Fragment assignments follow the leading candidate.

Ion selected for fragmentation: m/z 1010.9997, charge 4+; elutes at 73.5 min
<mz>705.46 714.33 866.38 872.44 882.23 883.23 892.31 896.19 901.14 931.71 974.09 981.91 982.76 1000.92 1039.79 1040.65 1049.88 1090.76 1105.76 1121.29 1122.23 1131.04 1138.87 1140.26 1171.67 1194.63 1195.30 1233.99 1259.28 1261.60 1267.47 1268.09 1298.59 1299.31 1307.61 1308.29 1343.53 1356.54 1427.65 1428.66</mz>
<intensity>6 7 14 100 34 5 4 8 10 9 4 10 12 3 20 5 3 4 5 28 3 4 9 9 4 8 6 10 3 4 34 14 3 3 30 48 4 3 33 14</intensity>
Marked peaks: 872.44 = y23³⁺, 1267.47 = y35³⁺, 882.23 = y16²⁺, 1427.65 = b14, 1307.61 = y23²⁺, 1121.29 = y20²⁺, 1039.79 = y19²⁺, 1428.66 = b14+i, 982.76 = b18²⁺, 901.14 = b17²⁺, 1233.99 = y34³⁺, 981.91 = y18²⁺, 1140.26 = b21²⁺, 1138.87 = y31³⁺, 931.71 = y17²⁺, 896.19 = y24³⁺, 1194.63 = y21²⁺, 714.33 = b14²⁺, 1105.76 = y30³⁺, 1131.04 = b21-H2O²⁺, 1090.76 = b20²⁺, 1356.54 = b13, 1259.28 = y22²⁺, 1298.59 = y23-H2O²⁺
What it could be: {"LQTGEVVESVKDAAPEFYDTVPTTGYFYSGANTEVKK": "90%"}
Mods: none
Calculated mass: 4039.9579 Da
Share of listed intensity explained: 76%
Precursor neutral mass: 4039.970 Da
Residues the ladder does not order: L1-Q2, G4-V6, E8-A13, P22-K37

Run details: Species sampled: Magallana gigas. Recorded for this sample: material: gill mitochondria. Proteins were digested with trypsin. Fragmentation used: CID. Fragment m/z values are accurate only to about 0.5.